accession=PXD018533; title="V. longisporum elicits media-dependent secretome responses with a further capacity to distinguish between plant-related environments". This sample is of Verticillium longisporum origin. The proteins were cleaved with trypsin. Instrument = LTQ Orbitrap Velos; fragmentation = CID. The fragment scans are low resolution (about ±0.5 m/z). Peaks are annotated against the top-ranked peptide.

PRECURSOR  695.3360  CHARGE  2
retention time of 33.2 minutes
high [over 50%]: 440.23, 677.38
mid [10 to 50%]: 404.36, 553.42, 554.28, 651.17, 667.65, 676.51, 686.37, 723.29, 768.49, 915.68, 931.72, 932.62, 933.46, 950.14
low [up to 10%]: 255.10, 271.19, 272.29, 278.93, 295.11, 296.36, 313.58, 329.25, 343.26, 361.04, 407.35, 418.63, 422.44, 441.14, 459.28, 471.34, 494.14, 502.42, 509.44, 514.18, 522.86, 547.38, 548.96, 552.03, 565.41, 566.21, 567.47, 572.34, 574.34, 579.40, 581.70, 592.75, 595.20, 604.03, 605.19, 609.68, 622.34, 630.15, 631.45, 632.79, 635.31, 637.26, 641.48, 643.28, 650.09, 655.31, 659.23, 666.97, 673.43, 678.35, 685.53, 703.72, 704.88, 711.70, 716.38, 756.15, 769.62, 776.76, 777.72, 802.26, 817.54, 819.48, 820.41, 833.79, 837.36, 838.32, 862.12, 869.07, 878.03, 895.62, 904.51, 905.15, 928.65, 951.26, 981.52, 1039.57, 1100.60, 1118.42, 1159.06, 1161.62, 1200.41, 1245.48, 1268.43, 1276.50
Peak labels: 272.29 is y2; 343.26 is y3; 440.23 is y4; 459.28 is b4; 553.42 is y5; 554.28 is y5 isotope; 622.34 is b5; 667.65 is y6; 686.37 is prec-H2O++; 723.29 is b6; 768.49 is y7; 769.62 is y7 isotope; 819.48 is b7-H2O; 837.36 is b7; 931.72 is y8; 932.62 is y8 isotope; 1100.60 is b10-H2O; 1118.42 is b10; 1161.62 is y10
Peptide call: IDDDYTNLPAPR
Confidence: confident, 99%
Modifications: none
Elemental formula: C60H92N16O22
Share of listed intensity explained: 40%
Bonds covered: 8 of 11
Precursor neutral mass: 1388.657 Da
Stretches of unproven order: I1-D2, P11-R12